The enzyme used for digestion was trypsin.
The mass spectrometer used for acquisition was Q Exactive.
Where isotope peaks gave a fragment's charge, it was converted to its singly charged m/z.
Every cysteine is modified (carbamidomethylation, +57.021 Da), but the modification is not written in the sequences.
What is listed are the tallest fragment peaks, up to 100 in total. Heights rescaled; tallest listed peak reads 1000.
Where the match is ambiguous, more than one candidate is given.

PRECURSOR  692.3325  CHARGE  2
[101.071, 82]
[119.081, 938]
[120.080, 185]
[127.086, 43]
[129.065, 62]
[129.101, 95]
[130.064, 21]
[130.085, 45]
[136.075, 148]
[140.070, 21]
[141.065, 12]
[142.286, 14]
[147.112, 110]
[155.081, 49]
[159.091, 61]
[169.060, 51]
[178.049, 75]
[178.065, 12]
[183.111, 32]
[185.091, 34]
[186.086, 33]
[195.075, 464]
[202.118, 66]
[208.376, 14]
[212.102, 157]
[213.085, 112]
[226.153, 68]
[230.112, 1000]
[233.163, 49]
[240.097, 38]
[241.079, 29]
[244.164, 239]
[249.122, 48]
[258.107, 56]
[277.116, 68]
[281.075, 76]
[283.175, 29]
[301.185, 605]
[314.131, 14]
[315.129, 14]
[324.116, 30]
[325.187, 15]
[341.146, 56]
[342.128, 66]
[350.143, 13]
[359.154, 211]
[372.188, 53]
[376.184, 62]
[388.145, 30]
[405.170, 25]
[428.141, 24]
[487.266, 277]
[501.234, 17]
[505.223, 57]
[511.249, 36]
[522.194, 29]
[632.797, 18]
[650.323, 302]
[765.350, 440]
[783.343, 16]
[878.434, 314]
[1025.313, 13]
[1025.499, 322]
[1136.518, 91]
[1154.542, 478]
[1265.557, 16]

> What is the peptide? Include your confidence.
TQEFIDYWGPK (0.99)

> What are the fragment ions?
y1 at 147.11, y2 at 244.16, y3 at 301.19, y4 at 487.27, y5 at 650.32, y6 at 765.35, y7 at 878.43, y8 at 1025.50, y9 at 1154.54, b2 at 230.11, b3 at 359.15, y1-H2O at 129.10, y1-NH3 at 130.09, y2-H2O at 226.15, y3-H2O at 283.18, y10-H2O²⁺ at 632.80, b2-H2O at 212.10, b2-NH3 at 213.09, b3-H2O at 341.15, b3-NH3 at 342.13, a2 at 202.12, int. GP-CO at 127.09, int. GP at 155.08, int. QE-H2O at 240.10, int. EF-CO at 249.12, int. QE at 258.11, int. EF at 277.12, int. FID at 376.18, int. EFID at 505.22, int. DYWG at 522.19, imm. Q at 101.07, imm. F at 120.08, imm. Y at 136.08, imm. W at 159.09

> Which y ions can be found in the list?
y1, y2, y3, y4, y5, y6, y7, y8 and y9.

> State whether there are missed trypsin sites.
No, none.

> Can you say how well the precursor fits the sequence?
Theoretical m/z 692.3326; mass error -0.2 ppm.